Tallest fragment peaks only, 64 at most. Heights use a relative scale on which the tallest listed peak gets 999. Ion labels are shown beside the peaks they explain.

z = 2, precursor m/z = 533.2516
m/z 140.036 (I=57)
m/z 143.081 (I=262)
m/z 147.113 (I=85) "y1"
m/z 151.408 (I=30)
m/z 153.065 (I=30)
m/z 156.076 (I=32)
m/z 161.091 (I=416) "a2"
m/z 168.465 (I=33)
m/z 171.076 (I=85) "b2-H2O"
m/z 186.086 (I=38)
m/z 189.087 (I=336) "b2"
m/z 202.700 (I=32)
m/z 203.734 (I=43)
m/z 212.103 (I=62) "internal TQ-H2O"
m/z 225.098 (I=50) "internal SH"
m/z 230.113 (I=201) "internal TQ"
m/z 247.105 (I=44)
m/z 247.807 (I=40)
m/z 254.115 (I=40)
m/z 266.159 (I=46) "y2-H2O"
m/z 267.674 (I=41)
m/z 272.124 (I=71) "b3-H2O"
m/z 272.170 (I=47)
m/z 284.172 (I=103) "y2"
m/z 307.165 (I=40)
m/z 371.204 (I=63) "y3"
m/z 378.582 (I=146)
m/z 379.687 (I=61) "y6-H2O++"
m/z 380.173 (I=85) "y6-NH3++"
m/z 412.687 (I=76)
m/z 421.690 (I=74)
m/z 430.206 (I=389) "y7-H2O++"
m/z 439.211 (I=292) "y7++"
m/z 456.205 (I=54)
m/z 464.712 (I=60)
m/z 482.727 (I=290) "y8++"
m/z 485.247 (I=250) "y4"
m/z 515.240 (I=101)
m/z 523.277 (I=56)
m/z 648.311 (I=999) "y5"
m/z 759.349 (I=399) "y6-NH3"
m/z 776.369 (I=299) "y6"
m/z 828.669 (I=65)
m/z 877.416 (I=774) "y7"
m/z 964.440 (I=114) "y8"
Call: TSTQYNSHK
Confidence: confident
Other contenders: none found
Molecular formula: C44H68N14O17
Monoisotopic mass: 1064.4887 Da
Precursor mass error: -0.0 ppm
Explained intensity: 79%
Specificity: one end was not made by the enzyme
Order not fixed by the main ion series: none

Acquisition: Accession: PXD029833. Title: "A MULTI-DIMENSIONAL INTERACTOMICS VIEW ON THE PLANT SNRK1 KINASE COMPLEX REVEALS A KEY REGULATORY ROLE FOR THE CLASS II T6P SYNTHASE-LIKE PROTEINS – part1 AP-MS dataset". The sample was prepared from Arabidopsis thaliana. enzyme=trypsin.